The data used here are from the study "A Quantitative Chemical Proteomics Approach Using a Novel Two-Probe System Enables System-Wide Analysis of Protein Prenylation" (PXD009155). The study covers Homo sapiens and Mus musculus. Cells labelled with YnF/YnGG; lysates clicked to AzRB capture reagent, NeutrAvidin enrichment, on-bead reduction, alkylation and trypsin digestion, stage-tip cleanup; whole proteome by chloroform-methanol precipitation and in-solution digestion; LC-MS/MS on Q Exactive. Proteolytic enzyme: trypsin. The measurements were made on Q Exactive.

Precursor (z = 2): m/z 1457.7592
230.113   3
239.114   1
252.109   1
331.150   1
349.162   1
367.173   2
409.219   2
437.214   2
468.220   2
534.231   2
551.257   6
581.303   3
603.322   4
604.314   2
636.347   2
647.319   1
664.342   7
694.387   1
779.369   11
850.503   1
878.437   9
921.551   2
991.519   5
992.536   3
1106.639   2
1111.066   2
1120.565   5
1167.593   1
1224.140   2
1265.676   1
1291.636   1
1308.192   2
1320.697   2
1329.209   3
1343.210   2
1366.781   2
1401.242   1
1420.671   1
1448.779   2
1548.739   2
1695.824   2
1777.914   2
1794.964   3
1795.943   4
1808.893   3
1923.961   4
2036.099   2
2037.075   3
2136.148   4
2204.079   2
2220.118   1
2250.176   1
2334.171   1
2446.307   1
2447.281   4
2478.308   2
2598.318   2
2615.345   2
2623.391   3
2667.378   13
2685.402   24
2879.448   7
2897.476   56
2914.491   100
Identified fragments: y10 = 1106.639, y12 +FI = 1366.781, y16 = 1794.964, y17 +E = 1923.961, y18 +L = 2037.075, y19 +V = 2136.148, y22 +NIN(deam) = 2478.308, y23 +H = 2615.345, y23++ = 1308.192, y25++ +GE = 1401.242, b4 = 437.214, b5 +N = 551.257, b6 +I = 664.342, b7 +N(deam) = 779.369, b8 +V = 878.437, b9 +L = 991.519, b10 +E = 1120.565, b12 +GN = 1291.636, b13 +E = 1420.671, b14 +Q = 1548.739, b15 +F = 1695.824, b16 +I = 1808.893, y16-NH3 = 1777.914, y23-NH3 = 2598.318, b5-NH3 = 534.231, b6-NH3 = 647.319, a4 = 409.219, a6 = 636.347, precursor-H2O++ = 1448.779, precursor = 2914.491
Call: LGEHNIN(deam)VLEGNEQFIDAANIIKHPK - very high
Modifications: deamidation on N7; Theoretical neutral mass: 2913.4985 Da; Matched intensity: 54%; Cleavages seen: 14 of 25; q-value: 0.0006